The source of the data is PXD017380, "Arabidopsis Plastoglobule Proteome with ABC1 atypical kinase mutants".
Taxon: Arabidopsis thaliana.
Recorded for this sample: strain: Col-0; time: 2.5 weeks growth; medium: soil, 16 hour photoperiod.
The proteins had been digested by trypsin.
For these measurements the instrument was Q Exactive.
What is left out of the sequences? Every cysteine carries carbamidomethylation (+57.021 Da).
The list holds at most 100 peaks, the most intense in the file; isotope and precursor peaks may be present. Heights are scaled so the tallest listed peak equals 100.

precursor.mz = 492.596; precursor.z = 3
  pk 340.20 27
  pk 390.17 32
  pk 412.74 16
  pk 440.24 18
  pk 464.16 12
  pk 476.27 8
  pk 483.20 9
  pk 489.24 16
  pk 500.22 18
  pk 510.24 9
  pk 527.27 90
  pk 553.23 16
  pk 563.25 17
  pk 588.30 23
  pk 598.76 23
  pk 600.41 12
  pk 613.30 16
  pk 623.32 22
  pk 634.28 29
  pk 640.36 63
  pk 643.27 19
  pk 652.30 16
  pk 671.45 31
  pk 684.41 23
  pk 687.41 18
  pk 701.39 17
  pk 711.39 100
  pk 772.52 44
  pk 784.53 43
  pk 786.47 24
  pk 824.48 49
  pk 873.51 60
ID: M(ox)EIYVLALSQHR, firm
Mods: oxidation on M1; Elemental formula: C65H106N18O19S; Neutral mass: 1474.766 Da; Residues the ladder does not order: M1-I3, Q10-R12
Fragment ions: 711.39 (y6), 527.27 (y4), 640.36 (y5), 824.48 (y7), 390.17 (b3), 634.28 (b5-H2O), 588.30 (b5-CH4SO), 623.32 (y5-NH3), 440.24 (y3), 701.39 (b6-CH4SO), 412.74 (y7^2), 553.23 (b4), 652.30 (b5), 489.24 (b4-CH4SO), 510.24 (y4-NH3)